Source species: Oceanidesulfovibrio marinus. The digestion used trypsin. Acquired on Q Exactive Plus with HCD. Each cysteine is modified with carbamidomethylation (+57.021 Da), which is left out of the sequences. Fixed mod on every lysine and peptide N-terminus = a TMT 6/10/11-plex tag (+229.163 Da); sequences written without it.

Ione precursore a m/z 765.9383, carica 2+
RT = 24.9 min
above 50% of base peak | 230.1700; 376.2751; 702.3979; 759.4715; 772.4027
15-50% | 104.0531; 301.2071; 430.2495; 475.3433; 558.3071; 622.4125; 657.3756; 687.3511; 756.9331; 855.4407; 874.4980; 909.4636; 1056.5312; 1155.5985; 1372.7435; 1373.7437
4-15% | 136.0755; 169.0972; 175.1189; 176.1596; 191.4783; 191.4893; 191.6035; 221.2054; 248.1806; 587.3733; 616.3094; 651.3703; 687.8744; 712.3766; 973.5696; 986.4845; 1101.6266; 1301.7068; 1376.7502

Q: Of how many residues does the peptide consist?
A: Length: 9 residues.

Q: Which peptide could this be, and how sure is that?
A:
- AEQVDHFVK 99%

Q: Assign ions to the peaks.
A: 230.1700 [whole tag] | 301.2071 [b1] | 376.2751 [y1] | 430.2495 [b2] | 475.3433 [y2] | 558.3071 [b3] | 622.4125 [y3] | 657.3756 [b4] | 756.9331 [precursor-H2O++] | 759.4715 [y4] | 772.4027 [b5] | 874.4980 [y5] | 909.4636 [b6] | 973.5696 [y6] | 1056.5312 [b7] | 1101.6266 [y7] | 1155.5985 [b8]

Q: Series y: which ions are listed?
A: y1, y2, y3, y4, y5, y6 and y7.

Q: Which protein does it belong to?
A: DUF883 domain-containing protein (E8L03_04145, A0ABX6NC45), residues 96 to 104 (not unique: other genes encoding it, 1).